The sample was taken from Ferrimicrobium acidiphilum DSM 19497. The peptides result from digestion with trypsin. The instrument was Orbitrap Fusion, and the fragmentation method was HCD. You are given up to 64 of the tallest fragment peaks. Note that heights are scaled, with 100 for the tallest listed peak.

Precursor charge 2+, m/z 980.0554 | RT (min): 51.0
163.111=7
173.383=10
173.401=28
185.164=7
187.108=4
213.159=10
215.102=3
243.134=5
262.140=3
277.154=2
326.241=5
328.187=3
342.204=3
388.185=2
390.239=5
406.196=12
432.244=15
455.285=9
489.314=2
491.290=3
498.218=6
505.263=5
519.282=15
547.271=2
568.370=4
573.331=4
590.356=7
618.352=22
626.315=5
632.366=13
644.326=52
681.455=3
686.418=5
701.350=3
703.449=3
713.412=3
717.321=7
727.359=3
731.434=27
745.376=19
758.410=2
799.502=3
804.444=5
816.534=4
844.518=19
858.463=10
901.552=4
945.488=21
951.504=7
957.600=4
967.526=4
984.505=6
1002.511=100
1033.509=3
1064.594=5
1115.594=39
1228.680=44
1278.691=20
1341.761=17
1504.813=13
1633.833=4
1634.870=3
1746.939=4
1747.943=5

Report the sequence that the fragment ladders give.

The neutral mass of the precursor (m/z 980.0554, 2+) is 1958.096 Da.

y ladder from the C-terminus, baseline water + proton = 19.018:
y2 262.140: +243.122 = a gap that may be D + K, or R + S (this step gives no order)
y4 432.244: +170.104 = a gap that may be A + V, or G + L/I (this step gives no order)
y5 547.271: +115.027 = D
y6 644.326: +97.055 = P
y7 745.376: +101.050 = T
y8 858.463: +113.087 = L/I
y9 945.488: +87.025 = S
y10 1002.511: +57.023 = G
y11 1115.594: +113.083 = L/I
y12 1228.680: +113.086 = L/I
y13 1341.761: +113.081 = L/I
y14 1504.813: +163.052 = Y
y16 1746.939: +242.126 = a gap that may be E + L/I, or K + N (this step gives no order)
The gap from the last y ion to the whole peptide (MH+) is 212.16, which corresponds to a gap that may be L/I + V (this step gives no order)

Take a proton (1.007) as the start and read the b series from the N-terminus:
b2 213.159: +212.152 = a gap that may be L/I + V (this step gives no order)
b3 326.241: +113.082 = L/I
b4 455.285: +129.044 = E
b5 618.352: +163.067 = Y
b6 731.434: +113.082 = L/I
b7 844.518: +113.084 = L/I
b8 957.600: +113.082 = L/I

Sequence with mass gaps: (212.152 Da)LEYLLLGSLTPD(170.104 Da)(243.122 Da). L is written for L/I.

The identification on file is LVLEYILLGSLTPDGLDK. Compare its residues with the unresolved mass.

212.152 Da is LV, whose residues add up to 212.152.
170.104 Da is GL, whose residues add up to 170.106.
243.122 Da is DK, whose residues add up to 243.122.
The peptide's calculated mass is 1958.098 Da.

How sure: very strong
Identified fragments: y2 262.140, y4 432.244, y5 547.271, y6 644.326, y7 745.376, y8 858.463, y9 945.488, y10 1002.511, y11 1115.594, y12 1228.680, y13 1341.761, y14 1504.813, y16 1746.939, b2 213.159, b3 326.241, b4 455.285, b5 618.352, b6 731.434, b7 844.518, b8 957.600, y6-H2O 626.315, y7-H2O 727.359, y10-H2O 984.505, a2 185.164, a5 590.356, int LE 243.134, int YI 277.154, int VLE 342.204, int LEY-H2O 388.185, int YIL 390.239, int LEY 406.196, int PDGLD 498.218, int VLEY 505.263, int LEYI 519.282, y16 M+1 1747.943